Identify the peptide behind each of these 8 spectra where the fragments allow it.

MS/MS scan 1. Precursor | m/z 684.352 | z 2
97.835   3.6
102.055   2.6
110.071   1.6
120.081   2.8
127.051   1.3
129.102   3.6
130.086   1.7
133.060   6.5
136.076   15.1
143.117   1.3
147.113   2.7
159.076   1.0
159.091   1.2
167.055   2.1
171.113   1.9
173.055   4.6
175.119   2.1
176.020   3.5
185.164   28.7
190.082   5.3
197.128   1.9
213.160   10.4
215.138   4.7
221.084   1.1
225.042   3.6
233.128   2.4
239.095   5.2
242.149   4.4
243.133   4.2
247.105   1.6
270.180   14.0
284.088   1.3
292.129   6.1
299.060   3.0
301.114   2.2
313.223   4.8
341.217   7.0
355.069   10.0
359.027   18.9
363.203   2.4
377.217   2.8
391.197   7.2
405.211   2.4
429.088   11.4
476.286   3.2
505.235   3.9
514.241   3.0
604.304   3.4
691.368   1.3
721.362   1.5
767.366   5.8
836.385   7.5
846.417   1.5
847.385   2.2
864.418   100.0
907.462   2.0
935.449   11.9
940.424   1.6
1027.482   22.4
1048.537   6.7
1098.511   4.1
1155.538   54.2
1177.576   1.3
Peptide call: VIGAYPYVD(cam)ASR - 0.70 or none of these - 0.30
What each peak is:
97.835   3.6 [?]
102.055   2.6 [?]
110.071   1.6 [?]
120.081   2.8 [?]
127.051   1.3 [?]
129.102   3.6 [?]
130.086   1.7 [?]
133.060   6.5 [?]
136.076   15.1 [immonium Y]
143.117   1.3 [int. IG-CO]
147.113   2.7 [?]
159.076   1.0 [int. AS]
159.091   1.2 [?]
167.055   2.1 [?]
171.113   1.9 [int. IG]
173.055   4.6 [?]
175.119   2.1 [y1]
176.020   3.5 [?]
185.164   28.7 [a2]
190.082   5.3 [?]
197.128   1.9 [?]
213.160   10.4 [b2]
215.138   4.7 [?]
221.084   1.1 [?]
225.042   3.6 [?]
233.128   2.4 [?]
239.095   5.2 [?]
242.149   4.4 [int. IGA]
243.133   4.2 [?]
247.105   1.6 [?]
270.180   14.0 [b3]
284.088   1.3 [?]
292.129   6.1 [int. GAY]
299.060   3.0 [?]
301.114   2.2 [?]
313.223   4.8 [a4]
341.217   7.0 [b4]
355.069   10.0 [?]
359.027   18.9 [?]
363.203   2.4 [?]
377.217   2.8 [?]
391.197   7.2 [?]
405.211   2.4 [int. IGAY]
429.088   11.4 [?]
476.286   3.2 [?]
505.235   3.9 [y4]
514.241   3.0 [y8(2+)]
604.304   3.4 [y5]
691.368   1.3 [?]
721.362   1.5 [?]
767.366   5.8 [y6]
836.385   7.5 [?]
846.417   1.5 [?]
847.385   2.2 [y7-NH3]
864.418   100.0 [y7]
907.462   2.0 [?]
935.449   11.9 [?]
940.424   1.6 [?]
1027.482   22.4 [y8]
1048.537   6.7 [?]
1098.511   4.1 [y9]
1155.538   54.2 [y10]
1177.576   1.3 [?]

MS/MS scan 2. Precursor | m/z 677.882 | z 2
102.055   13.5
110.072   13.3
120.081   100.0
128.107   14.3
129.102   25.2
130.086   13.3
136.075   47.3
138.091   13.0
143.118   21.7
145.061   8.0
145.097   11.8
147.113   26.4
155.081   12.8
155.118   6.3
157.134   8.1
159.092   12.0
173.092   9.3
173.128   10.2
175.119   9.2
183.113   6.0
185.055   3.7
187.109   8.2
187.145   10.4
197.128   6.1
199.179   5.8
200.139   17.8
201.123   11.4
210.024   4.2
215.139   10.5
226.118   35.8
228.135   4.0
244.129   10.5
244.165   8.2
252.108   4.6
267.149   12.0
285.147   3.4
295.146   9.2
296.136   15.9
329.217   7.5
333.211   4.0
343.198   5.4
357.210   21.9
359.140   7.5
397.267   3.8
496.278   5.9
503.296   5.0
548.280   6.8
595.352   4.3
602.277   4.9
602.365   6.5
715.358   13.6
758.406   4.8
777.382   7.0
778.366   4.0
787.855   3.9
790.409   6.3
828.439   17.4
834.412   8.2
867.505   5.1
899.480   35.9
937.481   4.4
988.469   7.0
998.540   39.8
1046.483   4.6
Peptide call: ATAIVAILS(fo)ENPK - 0.85 or none of these - 0.15
PTMs: formylation on S9 | Bonds covered: 9 of 12 | Protein's organism: Flavobacterium johnsoniae
What each peak is:
102.055   13.5 [immonium E]
110.072   13.3 [?]
120.081   100.0 [?]
128.107   14.3 [?]
129.102   25.2 [y1-H2O]
130.086   13.3 [y1-NH3]
136.075   47.3 [?]
138.091   13.0 [?]
143.118   21.7 [?]
145.061   8.0 [?]
145.097   11.8 [a2]
147.113   26.4 [y1]
155.081   12.8 [b2-H2O]
155.118   6.3 [?]
157.134   8.1 [?]
159.092   12.0 [?]
173.092   9.3 [b2]
173.128   10.2 [?]
175.119   9.2 [?]
183.113   6.0 [?]
185.055   3.7 [?]
187.109   8.2 [?]
187.145   10.4 [?]
197.128   6.1 [?]
199.179   5.8 [?]
200.139   17.8 [?]
201.123   11.4 [?]
210.024   4.2 [?]
215.139   10.5 [?]
226.118   35.8 [b3-H2O]
228.135   4.0 [?]
244.129   10.5 [b3]
244.165   8.2 [y2]
252.108   4.6 [?]
267.149   12.0 [?]
285.147   3.4 [?]
295.146   9.2 [?]
296.136   15.9 [?]
329.217   7.5 [a4]
333.211   4.0 [?]
343.198   5.4 [?]
357.210   21.9 [b4]
359.140   7.5 [?]
397.267   3.8 [?]
496.278   5.9 [?]
503.296   5.0 [?]
548.280   6.8 [?]
595.352   4.3 [?]
602.277   4.9 [y5]
602.365   6.5 [?]
715.358   13.6 [y6]
758.406   4.8 [?]
777.382   7.0 [?]
778.366   4.0 [?]
787.855   3.9 [?]
790.409   6.3 [?]
828.439   17.4 [y7]
834.412   8.2 [?]
867.505   5.1 [?]
899.480   35.9 [y8]
937.481   4.4 [?]
988.469   7.0 [?]
998.540   39.8 [y9]
1046.483   4.6 [?]

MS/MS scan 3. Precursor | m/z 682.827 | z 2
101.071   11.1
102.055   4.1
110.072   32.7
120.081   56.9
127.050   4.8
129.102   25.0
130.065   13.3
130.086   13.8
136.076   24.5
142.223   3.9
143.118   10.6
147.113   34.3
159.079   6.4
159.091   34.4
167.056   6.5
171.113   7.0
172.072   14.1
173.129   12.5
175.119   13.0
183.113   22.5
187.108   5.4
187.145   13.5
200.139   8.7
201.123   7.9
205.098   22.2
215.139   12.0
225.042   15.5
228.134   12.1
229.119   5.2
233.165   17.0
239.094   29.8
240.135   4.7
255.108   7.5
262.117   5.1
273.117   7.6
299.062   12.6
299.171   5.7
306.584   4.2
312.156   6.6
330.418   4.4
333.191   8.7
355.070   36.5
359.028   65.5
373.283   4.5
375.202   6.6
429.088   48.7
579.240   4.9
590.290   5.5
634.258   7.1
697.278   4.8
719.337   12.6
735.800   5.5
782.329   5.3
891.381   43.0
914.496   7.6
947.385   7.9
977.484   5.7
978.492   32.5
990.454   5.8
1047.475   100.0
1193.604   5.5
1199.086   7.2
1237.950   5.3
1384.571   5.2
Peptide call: FGIGVD(cam)EEQWK - 0.70 or none of these - 0.30
What each peak is:
101.071   11.1 [immonium Q]
102.055   4.1 [immonium E]
110.072   32.7 [?]
120.081   56.9 [immonium F]
127.050   4.8 [?]
129.102   25.0 [y1-H2O]
130.065   13.3 [?]
130.086   13.8 [y1-NH3]
136.076   24.5 [?]
142.223   3.9 [?]
143.118   10.6 [?]
147.113   34.3 [y1]
159.079   6.4 [?]
159.091   34.4 [immonium W]
167.056   6.5 [?]
171.113   7.0 [?]
172.072   14.1 [?]
173.129   12.5 [?]
175.119   13.0 [?]
183.113   22.5 [?]
187.108   5.4 [?]
187.145   13.5 [?]
200.139   8.7 [?]
201.123   7.9 [?]
205.098   22.2 [b2]
215.139   12.0 [?]
225.042   15.5 [?]
228.134   12.1 [int. GIG]
229.119   5.2 [?]
233.165   17.0 [?]
239.094   29.8 [?]
240.135   4.7 [?]
255.108   7.5 [?]
262.117   5.1 [?]
273.117   7.6 [?]
299.062   12.6 [?]
299.171   5.7 [?]
306.584   4.2 [?]
312.156   6.6 [?]
330.418   4.4 [?]
333.191   8.7 [y2]
355.070   36.5 [?]
359.028   65.5 [?]
373.283   4.5 [?]
375.202   6.6 [b4]
429.088   48.7 [?]
579.240   4.9 [?]
590.290   5.5 [y4]
634.258   7.1 [?]
697.278   4.8 [?]
719.337   12.6 [y5]
735.800   5.5 [?]
782.329   5.3 [?]
891.381   43.0 [y6]
914.496   7.6 [?]
947.385   7.9 [?]
977.484   5.7 [?]
978.492   32.5 [?]
990.454   5.8 [y7]
1047.475   100.0 [y8]
1193.604   5.5 [?]
1199.086   7.2 [?]
1237.950   5.3 [?]
1384.571   5.2 [?]

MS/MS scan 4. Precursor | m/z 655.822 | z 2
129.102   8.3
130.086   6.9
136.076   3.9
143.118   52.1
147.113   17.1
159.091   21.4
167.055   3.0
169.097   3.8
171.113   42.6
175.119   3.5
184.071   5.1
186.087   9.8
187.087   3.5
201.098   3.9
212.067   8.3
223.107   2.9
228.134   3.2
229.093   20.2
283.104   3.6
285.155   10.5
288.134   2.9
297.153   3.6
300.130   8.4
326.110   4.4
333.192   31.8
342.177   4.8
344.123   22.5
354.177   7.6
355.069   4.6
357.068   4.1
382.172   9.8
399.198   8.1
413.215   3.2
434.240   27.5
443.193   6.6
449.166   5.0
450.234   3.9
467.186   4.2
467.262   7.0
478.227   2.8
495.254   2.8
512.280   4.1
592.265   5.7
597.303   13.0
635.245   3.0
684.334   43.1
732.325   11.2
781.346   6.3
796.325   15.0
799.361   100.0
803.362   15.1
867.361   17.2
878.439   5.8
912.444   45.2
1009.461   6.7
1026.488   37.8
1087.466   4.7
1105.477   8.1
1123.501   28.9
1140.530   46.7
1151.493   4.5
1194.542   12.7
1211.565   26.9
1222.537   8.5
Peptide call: VANNLDSYTWK - 0.99
PTMs: none | Bonds covered: 10 of 10 | Protein's organism: Flavobacterium johnsoniae
What each peak is:
129.102   8.3 [y1-H2O]
130.086   6.9 [y1-NH3]
136.076   3.9 [immonium Y]
143.118   52.1 [a2]
147.113   17.1 [y1]
159.091   21.4 [immonium W]
167.055   3.0 [?]
169.097   3.8 [?]
171.113   42.6 [b2]
175.119   3.5 [?]
184.071   5.1 [?]
186.087   9.8 [int. AN]
187.087   3.5 [?]
201.098   3.9 [int. NN-CO]
212.067   8.3 [?]
223.107   2.9 [?]
228.134   3.2 [int. NL]
229.093   20.2 [int. NN]
283.104   3.6 [?]
285.155   10.5 [b3]
288.134   2.9 [int. TW]
297.153   3.6 [?]
300.130   8.4 [int. ANN]
326.110   4.4 [?]
333.192   31.8 [y2]
342.177   4.8 [int. NNL]
344.123   22.5 [?]
354.177   7.6 [?]
355.069   4.6 [?]
357.068   4.1 [?]
382.172   9.8 [b4-NH3]
399.198   8.1 [b4]
413.215   3.2 [int. ANNL]
434.240   27.5 [y3]
443.193   6.6 [?]
449.166   5.0 [?]
450.234   3.9 [?]
467.186   4.2 [?]
467.262   7.0 [?]
478.227   2.8 [?]
495.254   2.8 [b5-NH3]
512.280   4.1 [b5]
592.265   5.7 [?]
597.303   13.0 [y4]
635.245   3.0 [?]
684.334   43.1 [y5]
732.325   11.2 [?]
781.346   6.3 [y6-H2O]
796.325   15.0 [?]
799.361   100.0 [y6]
803.362   15.1 [?]
867.361   17.2 [?]
878.439   5.8 [?]
912.444   45.2 [y7]
1009.461   6.7 [y8-NH3]
1026.488   37.8 [y8]
1087.466   4.7 [?]
1105.477   8.1 [?]
1123.501   28.9 [y9-NH3]
1140.530   46.7 [y9]
1151.493   4.5 [?]
1194.542   12.7 [y10-NH3]
1211.565   26.9 [y10]
1222.537   8.5 [?]

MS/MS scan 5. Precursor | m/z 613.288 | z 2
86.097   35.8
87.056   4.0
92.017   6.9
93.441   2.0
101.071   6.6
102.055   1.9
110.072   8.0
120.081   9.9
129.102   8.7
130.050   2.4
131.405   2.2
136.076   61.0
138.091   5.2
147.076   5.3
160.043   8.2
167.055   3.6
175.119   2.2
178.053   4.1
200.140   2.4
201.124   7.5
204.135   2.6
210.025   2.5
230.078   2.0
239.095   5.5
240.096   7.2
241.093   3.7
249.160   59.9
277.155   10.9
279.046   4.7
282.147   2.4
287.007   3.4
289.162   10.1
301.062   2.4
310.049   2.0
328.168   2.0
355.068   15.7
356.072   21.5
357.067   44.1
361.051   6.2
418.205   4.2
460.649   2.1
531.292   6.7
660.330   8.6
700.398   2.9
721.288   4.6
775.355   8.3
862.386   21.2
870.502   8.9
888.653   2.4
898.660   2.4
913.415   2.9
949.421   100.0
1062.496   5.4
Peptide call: YLSSDELE(cam)GR - 0.40 or none of these - 0.60
What each peak is:
86.097   35.8 [immonium L/I]
87.056   4.0 [?]
92.017   6.9 [?]
93.441   2.0 [?]
101.071   6.6 [?]
102.055   1.9 [immonium E]
110.072   8.0 [?]
120.081   9.9 [?]
129.102   8.7 [?]
130.050   2.4 [?]
131.405   2.2 [?]
136.076   61.0 [immonium Y]
138.091   5.2 [?]
147.076   5.3 [?]
160.043   8.2 [?]
167.055   3.6 [?]
175.119   2.2 [y1]
178.053   4.1 [?]
200.140   2.4 [?]
201.124   7.5 [int. LS]
204.135   2.6 [?]
210.025   2.5 [?]
230.078   2.0 [?]
239.095   5.5 [?]
240.096   7.2 [?]
241.093   3.7 [?]
249.160   59.9 [a2]
277.155   10.9 [b2]
279.046   4.7 [?]
282.147   2.4 [?]
287.007   3.4 [?]
289.162   10.1 [?]
301.062   2.4 [?]
310.049   2.0 [?]
328.168   2.0 [?]
355.068   15.7 [?]
356.072   21.5 [?]
357.067   44.1 [?]
361.051   6.2 [?]
418.205   4.2 [y3]
460.649   2.1 [?]
531.292   6.7 [y4]
660.330   8.6 [y5]
700.398   2.9 [?]
721.288   4.6 [?]
775.355   8.3 [y6]
862.386   21.2 [y7]
870.502   8.9 [?]
888.653   2.4 [?]
898.660   2.4 [?]
913.415   2.9 [?]
949.421   100.0 [y8]
1062.496   5.4 [y9]

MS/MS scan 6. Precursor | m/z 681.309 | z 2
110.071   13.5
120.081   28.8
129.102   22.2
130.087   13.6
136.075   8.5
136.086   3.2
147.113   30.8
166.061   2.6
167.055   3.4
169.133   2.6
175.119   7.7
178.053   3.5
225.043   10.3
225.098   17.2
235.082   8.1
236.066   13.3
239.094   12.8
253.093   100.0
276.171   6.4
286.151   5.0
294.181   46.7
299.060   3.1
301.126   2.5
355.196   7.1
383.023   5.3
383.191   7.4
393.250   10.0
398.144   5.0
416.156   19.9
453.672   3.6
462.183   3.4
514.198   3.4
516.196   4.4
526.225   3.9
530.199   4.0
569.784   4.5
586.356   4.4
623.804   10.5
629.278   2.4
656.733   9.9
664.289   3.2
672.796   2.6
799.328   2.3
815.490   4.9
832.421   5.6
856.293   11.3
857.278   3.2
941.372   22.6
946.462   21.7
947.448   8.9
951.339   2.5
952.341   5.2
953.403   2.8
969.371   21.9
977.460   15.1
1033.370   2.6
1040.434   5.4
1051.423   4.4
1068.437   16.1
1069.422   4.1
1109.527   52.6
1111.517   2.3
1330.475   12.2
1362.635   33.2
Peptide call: DHYNN(-nh3)NDIVFK - 0.35 or DHYNNN(-nh3)DIVFK - 0.35 or none of these - 0.30
What each peak is for the leading candidate:
110.071   13.5 [immonium H]
120.081   28.8 [immonium F]
129.102   22.2 [y1-H2O]
130.087   13.6 [y1-NH3]
136.075   8.5 [immonium Y]
136.086   3.2 [?]
147.113   30.8 [y1]
166.061   2.6 [?]
167.055   3.4 [?]
169.133   2.6 [?]
175.119   7.7 [?]
178.053   3.5 [?]
225.043   10.3 [?]
225.098   17.2 [a2]
235.082   8.1 [b2-H2O]
236.066   13.3 [?]
239.094   12.8 [?]
253.093   100.0 [b2]
276.171   6.4 [y2-H2O]
286.151   5.0 [?]
294.181   46.7 [y2]
299.060   3.1 [?]
301.126   2.5 [?]
355.196   7.1 [?]
383.023   5.3 [?]
383.191   7.4 [?]
393.250   10.0 [y3]
398.144   5.0 [b3-H2O]
416.156   19.9 [b3]
453.672   3.6 [?]
462.183   3.4 [?]
514.198   3.4 [?]
516.196   4.4 [?]
526.225   3.9 [?]
530.199   4.0 [b4]
569.784   4.5 [?]
586.356   4.4 [?]
623.804   10.5 [?]
629.278   2.4 [?]
656.733   9.9 [?]
664.289   3.2 [?]
672.796   2.6 [precursor-NH3(2+)]
799.328   2.3 [?]
815.490   4.9 [?]
832.421   5.6 [y7]
856.293   11.3 [?]
857.278   3.2 [?]
941.372   22.6 [a8]
946.462   21.7 [y8]
947.448   8.9 [?]
951.339   2.5 [?]
952.341   5.2 [b8-NH3]
953.403   2.8 [?]
969.371   21.9 [b8]
977.460   15.1 [?]
1033.370   2.6 [?]
1040.434   5.4 [?]
1051.423   4.4 [?]
1068.437   16.1 [b9]
1069.422   4.1 [?]
1109.527   52.6 [y9]
1111.517   2.3 [?]
1330.475   12.2 [?]
1362.635   33.2 [?]

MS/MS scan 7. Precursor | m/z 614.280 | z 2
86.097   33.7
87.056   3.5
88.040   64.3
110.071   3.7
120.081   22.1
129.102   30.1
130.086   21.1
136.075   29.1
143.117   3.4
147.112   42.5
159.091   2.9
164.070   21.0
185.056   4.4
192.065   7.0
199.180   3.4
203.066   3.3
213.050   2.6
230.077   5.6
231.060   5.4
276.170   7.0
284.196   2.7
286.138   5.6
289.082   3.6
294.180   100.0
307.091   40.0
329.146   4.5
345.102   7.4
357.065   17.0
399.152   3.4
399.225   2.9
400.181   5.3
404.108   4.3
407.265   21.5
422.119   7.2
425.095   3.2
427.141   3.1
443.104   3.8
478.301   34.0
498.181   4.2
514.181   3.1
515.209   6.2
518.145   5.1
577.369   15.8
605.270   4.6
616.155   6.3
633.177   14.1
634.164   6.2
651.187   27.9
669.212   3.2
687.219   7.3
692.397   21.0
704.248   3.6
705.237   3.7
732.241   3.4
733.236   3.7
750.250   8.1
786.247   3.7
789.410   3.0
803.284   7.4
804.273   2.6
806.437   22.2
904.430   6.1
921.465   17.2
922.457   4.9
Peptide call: (fo)-YDDNDVAIFK - 0.70 or none of these - 0.30
What each peak is:
86.097   33.7 [immonium L/I]
87.056   3.5 [immonium N]
88.040   64.3 [immonium D]
110.071   3.7 [?]
120.081   22.1 [immonium F]
129.102   30.1 [y1-H2O]
130.086   21.1 [y1-NH3]
136.075   29.1 [immonium Y]
143.117   3.4 [?]
147.112   42.5 [y1]
159.091   2.9 [?]
164.070   21.0 [a1]
185.056   4.4 [?]
192.065   7.0 [b1]
199.180   3.4 [?]
203.066   3.3 [int. DD-CO]
213.050   2.6 [?]
230.077   5.6 [int. DN]
231.060   5.4 [int. DD]
276.170   7.0 [y2-H2O]
284.196   2.7 [int. VAI]
286.138   5.6 [int. DVA]
289.082   3.6 [b2-H2O]
294.180   100.0 [y2]
307.091   40.0 [b2]
329.146   4.5 [int. NDV]
345.102   7.4 [int. DDN]
357.065   17.0 [?]
399.152   3.4 [?]
399.225   2.9 [int. DVAI]
400.181   5.3 [int. NDVA]
404.108   4.3 [b3-H2O]
407.265   21.5 [y3]
422.119   7.2 [b3]
425.095   3.2 [?]
427.141   3.1 [?]
443.104   3.8 [?]
478.301   34.0 [y4]
498.181   4.2 [?]
514.181   3.1 [?]
515.209   6.2 [?]
518.145   5.1 [b4-H2O]
577.369   15.8 [y5]
605.270   4.6 [precursor-H2O(2+)]
616.155   6.3 [?]
633.177   14.1 [b5-H2O]
634.164   6.2 [b5-NH3]
651.187   27.9 [b5]
669.212   3.2 [?]
687.219   7.3 [?]
692.397   21.0 [y6]
704.248   3.6 [?]
705.237   3.7 [?]
732.241   3.4 [b6-H2O]
733.236   3.7 [b6-NH3]
750.250   8.1 [b6]
786.247   3.7 [?]
789.410   3.0 [y7-NH3]
803.284   7.4 [b7-H2O]
804.273   2.6 [b7-NH3]
806.437   22.2 [y7]
904.430   6.1 [y8-NH3]
921.465   17.2 [y8]
922.457   4.9 [?]

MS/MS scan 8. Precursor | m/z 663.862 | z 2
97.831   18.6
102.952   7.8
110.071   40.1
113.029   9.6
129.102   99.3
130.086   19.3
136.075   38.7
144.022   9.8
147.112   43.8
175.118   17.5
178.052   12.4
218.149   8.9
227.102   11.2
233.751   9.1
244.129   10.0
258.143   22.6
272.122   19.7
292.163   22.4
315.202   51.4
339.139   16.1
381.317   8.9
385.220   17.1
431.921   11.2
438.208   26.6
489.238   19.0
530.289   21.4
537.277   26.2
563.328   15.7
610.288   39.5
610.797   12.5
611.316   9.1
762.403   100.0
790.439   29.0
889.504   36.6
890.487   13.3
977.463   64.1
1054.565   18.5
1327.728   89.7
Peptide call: (cam)-GSHVVFISQPAK - 0.50 or GSH(cam)VVFISQPAK - 0.15 or none of these - 0.35
What each peak is for the leading candidate:
97.831   18.6 [?]
102.952   7.8 [?]
110.071   40.1 [immonium H]
113.029   9.6 [?]
129.102   99.3 [y1-H2O]
130.086   19.3 [y1-NH3]
136.075   38.7 [?]
144.022   9.8 [?]
147.112   43.8 [y1]
175.118   17.5 [?]
178.052   12.4 [?]
218.149   8.9 [y2]
227.102   11.2 [?]
233.751   9.1 [?]
244.129   10.0 [?]
258.143   22.6 [?]
272.122   19.7 [?]
292.163   22.4 [?]
315.202   51.4 [y3]
339.139   16.1 [b3]
381.317   8.9 [?]
385.220   17.1 [?]
431.921   11.2 [?]
438.208   26.6 [b4]
489.238   19.0 [?]
530.289   21.4 [y5]
537.277   26.2 [b5]
563.328   15.7 [y10(2+)]
610.288   39.5 [?]
610.797   12.5 [?]
611.316   9.1 [?]
762.403   100.0 [?]
790.439   29.0 [y7]
889.504   36.6 [y8]
890.487   13.3 [?]
977.463   64.1 [?]
1054.565   18.5 [?]
1327.728   89.7 [?]

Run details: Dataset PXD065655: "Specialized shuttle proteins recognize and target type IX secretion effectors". This one is from Flavobacterium johnsoniae. The study asks which PorP/SprF-like shuttle proteins recognize Type B C-terminal domains (CTDs) of type IX secretion substrates in Flavobacterium johnsoniae. Strains producing sfGFP fused to various CTDs, or periplasmic sfGFP as a control, were cross-linked and anti-GFP pull-downs were analysed by label-free quantitative proteomics, with three biological replicates each injected three times. Cells cross-linked with DSSO, lysed in DDM, anti-GFP agarose pull-down, short SDS-PAGE stacking, in-gel trypsin digest; nanoLC C18 50 cm, Q Exactive Plus, data-dependent top-10 HCD, label-free quantification. Digestion enzyme: trypsin. The mass spectrometer used for acquisition was Q Exactive Plus. Where isotope peaks gave a fragment's charge, it was converted to its singly charged m/z.